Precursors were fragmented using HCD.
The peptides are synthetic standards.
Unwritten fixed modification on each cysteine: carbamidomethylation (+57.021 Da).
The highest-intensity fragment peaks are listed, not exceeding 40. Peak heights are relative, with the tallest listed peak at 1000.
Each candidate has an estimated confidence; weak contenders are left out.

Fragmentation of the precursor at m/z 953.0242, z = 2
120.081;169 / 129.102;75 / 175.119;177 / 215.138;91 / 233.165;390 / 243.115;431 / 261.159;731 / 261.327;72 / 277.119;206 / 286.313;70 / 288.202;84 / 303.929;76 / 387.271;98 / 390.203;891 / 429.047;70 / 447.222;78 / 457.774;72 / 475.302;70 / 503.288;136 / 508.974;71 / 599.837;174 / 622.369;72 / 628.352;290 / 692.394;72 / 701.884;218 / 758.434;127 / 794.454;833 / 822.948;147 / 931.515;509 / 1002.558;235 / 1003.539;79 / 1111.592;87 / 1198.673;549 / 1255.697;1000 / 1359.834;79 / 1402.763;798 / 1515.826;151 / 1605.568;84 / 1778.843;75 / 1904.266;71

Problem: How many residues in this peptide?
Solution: Length: 16 residues.

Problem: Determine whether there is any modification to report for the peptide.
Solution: No reportable modification.

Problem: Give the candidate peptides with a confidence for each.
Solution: IFEIFGPVAHPFYVLR (0.99)

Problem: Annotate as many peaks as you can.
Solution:
1255.70  y11
390.20  b3
794.45  y6
1402.76  y12
261.16  b2
1198.67  y10
931.52  y7
233.17  a2
628.35  y11²⁺
1002.56  y8
701.88  y12²⁺
277.12  int(FE)
175.12  y1
599.84  y10²⁺
120.08  imm. F
822.95  y14²⁺
503.29  b4
758.43  y13²⁺
387.27  y3
1111.59  b10
288.20  y2
447.22  int(EIFG)